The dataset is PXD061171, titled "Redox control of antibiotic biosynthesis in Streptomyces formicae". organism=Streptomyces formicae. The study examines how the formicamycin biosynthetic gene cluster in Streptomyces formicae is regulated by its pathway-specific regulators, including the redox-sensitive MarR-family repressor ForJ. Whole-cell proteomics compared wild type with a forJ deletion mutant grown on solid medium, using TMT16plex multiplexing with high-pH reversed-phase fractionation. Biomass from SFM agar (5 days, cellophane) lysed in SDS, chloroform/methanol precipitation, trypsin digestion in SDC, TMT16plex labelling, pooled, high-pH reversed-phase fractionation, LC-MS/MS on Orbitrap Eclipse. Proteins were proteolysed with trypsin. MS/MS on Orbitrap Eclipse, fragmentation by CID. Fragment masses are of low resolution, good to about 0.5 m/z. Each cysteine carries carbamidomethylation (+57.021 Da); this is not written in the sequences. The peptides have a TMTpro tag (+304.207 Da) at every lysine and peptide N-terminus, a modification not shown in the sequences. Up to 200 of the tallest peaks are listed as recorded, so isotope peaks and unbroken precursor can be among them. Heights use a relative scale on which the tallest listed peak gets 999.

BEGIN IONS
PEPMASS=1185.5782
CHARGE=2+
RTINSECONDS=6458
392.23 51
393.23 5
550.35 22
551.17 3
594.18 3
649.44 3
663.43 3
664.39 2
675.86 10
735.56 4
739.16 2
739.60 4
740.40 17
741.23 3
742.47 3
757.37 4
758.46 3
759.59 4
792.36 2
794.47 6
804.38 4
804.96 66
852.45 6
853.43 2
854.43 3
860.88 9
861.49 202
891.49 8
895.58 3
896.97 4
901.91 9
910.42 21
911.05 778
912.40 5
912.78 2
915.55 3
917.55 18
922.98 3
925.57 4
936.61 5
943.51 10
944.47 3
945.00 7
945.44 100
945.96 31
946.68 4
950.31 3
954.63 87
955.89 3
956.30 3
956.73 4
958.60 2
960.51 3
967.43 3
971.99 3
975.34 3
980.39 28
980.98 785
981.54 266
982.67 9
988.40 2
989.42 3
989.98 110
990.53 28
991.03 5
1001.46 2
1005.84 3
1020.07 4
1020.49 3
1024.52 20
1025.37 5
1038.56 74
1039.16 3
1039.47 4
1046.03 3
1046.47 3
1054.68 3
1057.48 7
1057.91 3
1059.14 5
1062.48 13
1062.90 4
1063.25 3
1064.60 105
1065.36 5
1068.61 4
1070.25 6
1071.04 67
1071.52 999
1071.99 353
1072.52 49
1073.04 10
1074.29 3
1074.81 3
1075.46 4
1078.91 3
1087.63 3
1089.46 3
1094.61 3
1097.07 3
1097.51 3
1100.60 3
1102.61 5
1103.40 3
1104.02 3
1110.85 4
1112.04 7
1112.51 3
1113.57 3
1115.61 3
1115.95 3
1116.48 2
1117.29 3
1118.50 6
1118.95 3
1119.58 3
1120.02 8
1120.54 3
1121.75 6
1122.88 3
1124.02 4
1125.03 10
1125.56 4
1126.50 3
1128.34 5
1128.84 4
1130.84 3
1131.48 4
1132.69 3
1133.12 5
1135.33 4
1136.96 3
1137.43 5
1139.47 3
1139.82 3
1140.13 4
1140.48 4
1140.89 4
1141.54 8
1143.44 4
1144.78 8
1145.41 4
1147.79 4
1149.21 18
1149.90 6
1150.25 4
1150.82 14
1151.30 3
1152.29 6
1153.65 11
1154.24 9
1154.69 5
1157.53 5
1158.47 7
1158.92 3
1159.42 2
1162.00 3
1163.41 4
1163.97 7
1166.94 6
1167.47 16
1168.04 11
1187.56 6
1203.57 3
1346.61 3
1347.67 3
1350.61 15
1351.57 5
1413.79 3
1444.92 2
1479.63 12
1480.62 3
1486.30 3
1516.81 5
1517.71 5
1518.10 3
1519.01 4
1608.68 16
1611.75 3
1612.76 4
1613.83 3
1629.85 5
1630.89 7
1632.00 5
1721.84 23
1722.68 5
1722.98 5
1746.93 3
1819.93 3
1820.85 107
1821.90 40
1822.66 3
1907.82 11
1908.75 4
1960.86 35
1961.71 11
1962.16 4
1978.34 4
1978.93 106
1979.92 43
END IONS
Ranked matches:
1. SAAEMTEYYEELVSAYPL (highly likely)
2. ASAEMTEYYEELVSAYPL (less likely)
These differ by one swap of neighbours.
Elemental formula: C101[13C]7H161N19[15N]2O36S
Precursor error: +4.6 ppm
Bond coverage: 2 of 17
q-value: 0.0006
Protein's organism: Streptomyces formicae
Neutral mass: 2369.142 Da
Fragment annotation (top candidate): y5+ (550.35), b12+ (1721.84), b13+ +V (1820.85), y17+ or b15+ (1978.93), y5+ M+1 (551.17), b12+ M+1 (1722.68), b13+ M+1 (1821.90)